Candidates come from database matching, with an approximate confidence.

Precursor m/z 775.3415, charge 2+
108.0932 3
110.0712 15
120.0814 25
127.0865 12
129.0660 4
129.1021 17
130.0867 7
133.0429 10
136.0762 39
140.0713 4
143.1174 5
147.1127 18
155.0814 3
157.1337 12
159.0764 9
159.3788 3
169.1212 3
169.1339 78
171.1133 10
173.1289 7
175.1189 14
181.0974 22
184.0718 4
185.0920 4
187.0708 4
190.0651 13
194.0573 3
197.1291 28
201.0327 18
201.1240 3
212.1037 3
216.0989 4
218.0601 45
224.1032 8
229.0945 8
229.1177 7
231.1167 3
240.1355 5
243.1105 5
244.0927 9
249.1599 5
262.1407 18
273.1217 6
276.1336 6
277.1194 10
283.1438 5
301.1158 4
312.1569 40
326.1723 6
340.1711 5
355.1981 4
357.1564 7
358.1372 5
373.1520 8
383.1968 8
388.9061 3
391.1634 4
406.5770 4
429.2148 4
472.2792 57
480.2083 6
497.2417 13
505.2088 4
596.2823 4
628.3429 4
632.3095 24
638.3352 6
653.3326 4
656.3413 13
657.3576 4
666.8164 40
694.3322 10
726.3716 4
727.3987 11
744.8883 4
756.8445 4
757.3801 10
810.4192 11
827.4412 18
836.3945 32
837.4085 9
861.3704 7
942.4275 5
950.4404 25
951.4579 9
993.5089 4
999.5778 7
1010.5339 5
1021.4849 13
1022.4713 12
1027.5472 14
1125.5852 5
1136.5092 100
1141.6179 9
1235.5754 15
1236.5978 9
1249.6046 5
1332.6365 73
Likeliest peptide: GC[+57.0215]PVDANGFC[+57.0215]PIDK
P(correct): 99%
Other possibilities: none close
Mods: carbamidomethylation on C2 and carbamidomethylation on C10; Formula: C65H100N18O22S2; Monoisotopic mass: 1548.6701 Da; Error: -1.1 ppm; Explained intensity: 58%; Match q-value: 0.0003; Neutral mass: 1548.668 Da; Order not shown by the fragments: G1-C2, G8-F9, P11-I12
Identified fragments: imm F (120.0814), y_1-H2O (129.1021), y_1-NH3 (130.0867), imm C(cam) (133.0429), y_1 (147.1127), int(DA-CO) (159.0764), int(PV-CO) (169.1339), int(DA) (187.0708), a_2 (190.0651), int(PV) (197.1291), int(ID-CO) (201.1240), b_2 (218.0601), int(ID) (229.1177), int(ANG) (243.1105), y_2 (262.1407), int(DAN) (301.1158), int(PVD) (312.1569), int(PID) (326.1723), int(DANG) (358.1372), int(PVDA) (383.1968), y_4 (472.2792), y_5 (632.3095), y_12^2+ (666.8164), y_7 (836.3945), y_8 (950.4404), y_9 (1021.4849), y_10 (1136.5092), y_11 (1235.5754), y_12 (1332.6365)

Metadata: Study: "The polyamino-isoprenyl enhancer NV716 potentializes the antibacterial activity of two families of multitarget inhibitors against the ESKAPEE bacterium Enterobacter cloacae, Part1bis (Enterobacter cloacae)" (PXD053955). The sample comes from Enterobacter cloacae. Recorded for this sample: strain: ATCC 23355; material: cell lysate; extract: streptavidin enrichment of click-labelled proteins. Digestion protease: trypsin. MS used: Q Exactive Plus. The peak lists were processed by MaxQuant, which moves fragments of known charge to their 1+ m/z.